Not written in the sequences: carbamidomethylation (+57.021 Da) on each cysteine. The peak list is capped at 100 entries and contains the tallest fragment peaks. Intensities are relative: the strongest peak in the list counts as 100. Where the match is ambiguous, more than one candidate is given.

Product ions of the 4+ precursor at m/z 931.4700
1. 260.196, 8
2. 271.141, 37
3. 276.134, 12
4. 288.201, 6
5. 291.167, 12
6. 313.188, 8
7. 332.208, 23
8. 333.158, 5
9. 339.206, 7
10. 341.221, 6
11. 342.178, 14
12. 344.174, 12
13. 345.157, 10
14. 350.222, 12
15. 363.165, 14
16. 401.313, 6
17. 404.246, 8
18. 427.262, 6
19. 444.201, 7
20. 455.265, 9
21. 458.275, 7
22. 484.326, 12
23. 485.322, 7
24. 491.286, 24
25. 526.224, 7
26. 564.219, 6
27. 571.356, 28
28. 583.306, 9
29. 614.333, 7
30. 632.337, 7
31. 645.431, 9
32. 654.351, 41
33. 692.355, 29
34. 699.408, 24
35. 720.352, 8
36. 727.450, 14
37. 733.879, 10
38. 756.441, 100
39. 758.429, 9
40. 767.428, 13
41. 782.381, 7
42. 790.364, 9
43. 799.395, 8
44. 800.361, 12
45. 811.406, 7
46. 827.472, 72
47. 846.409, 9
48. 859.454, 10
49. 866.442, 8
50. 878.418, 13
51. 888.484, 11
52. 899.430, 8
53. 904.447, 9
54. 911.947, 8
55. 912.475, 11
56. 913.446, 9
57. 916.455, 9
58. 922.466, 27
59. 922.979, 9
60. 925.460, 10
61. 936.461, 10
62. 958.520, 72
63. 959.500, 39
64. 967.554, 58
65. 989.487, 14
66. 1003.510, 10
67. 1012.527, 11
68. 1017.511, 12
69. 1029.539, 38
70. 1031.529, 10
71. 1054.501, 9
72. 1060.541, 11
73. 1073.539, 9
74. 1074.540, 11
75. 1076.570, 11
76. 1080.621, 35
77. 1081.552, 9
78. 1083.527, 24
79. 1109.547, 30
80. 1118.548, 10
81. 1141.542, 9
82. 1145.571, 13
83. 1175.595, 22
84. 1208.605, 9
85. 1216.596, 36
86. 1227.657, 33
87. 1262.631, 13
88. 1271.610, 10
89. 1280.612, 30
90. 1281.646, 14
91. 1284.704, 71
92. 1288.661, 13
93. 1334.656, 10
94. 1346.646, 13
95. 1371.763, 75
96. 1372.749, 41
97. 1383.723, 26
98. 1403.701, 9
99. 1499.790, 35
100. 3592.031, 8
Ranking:
#1 [Acetyl]-AQAALQAVNSVQSGNLALAASAAAVDAGMAMAGQSPVLR (confidence 90%)
Elemental formula: C156H264N48O53S2 | Mass error: -10.0 ppm | Matched intensity: 25% | Source protein: Polypyrimidine tract-binding protein 1 (PTBP1, P26599) | Position in protein: 147-185 | Order not fixed by the main ion series: A1-V25, A27-M29, P36-V37, L38-R39
Peak labels: 288.201 y2, 484.326 y4, 571.356 y5, 699.408 y6, 756.441 y7, 827.472 y8, 958.520 y9, 1029.539 y10, 1288.661 y13, 1403.701 y14, 1012.527 y10-NH3, 1271.610 y13-NH3, 271.141 QAA internal, 313.188 ALQ internal

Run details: Sampled organism(s): Homo sapiens. Conditions of this sample: strain: OVISE; material: cultured cells; genotype: ARID1A mutant with tet-inducible wild-type ARID1A; treatment: vehicle (DMSO); time: 96 h; medium: RPMI 1640 with 10% fetal calf serum. Protease: trypsin. Fragmentation = HCD.